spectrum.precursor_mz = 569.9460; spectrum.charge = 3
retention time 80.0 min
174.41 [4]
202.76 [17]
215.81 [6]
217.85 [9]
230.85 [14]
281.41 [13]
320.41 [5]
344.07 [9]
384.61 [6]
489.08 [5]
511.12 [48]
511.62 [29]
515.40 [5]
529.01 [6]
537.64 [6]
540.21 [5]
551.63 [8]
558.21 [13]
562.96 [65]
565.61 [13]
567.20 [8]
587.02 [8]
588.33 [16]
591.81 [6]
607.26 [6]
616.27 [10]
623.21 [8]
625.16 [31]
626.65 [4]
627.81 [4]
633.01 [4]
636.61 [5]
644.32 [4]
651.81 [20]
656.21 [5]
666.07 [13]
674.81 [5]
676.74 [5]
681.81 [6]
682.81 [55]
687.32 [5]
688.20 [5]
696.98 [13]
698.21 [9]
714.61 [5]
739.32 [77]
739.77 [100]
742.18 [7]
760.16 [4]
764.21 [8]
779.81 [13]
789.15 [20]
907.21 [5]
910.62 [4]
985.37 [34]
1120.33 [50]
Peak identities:
  511.12 y9²⁺
  1120.33 y10 +V
  625.16 y11²⁺ +E
  682.81 y12²⁺ +D
  739.77 y13²⁺ +L
  789.15 y14²⁺ +V
  230.85 b2 +MV
  344.07 b3 +L
  588.33 b5 +DE
  687.32 b6 +V
  565.61 b10²⁺
  616.27 y11-H2O²⁺
  779.81 y14-H2O²⁺
Peptide call: MVLDEVPANC[+57.0215]HPLGR
Certainty: 0.99
Mods: carbamidomethylation on C10; Molecular formula: C72H118N22O22S2; Precursor mass error: -4.1 ppm; Share of listed intensity explained: 44%; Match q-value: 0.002; Species: Desulfobacula toluolica; Observed mass: 1706.816 Da

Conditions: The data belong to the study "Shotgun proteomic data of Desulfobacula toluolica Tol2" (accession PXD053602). Biological source: Desulfobacula toluolica Tol2. Cleavage enzyme: trypsin. Spectra from Bruker Daltonics amaZon series. Fragments were measured at unit resolution, so match them within 0.5 m/z.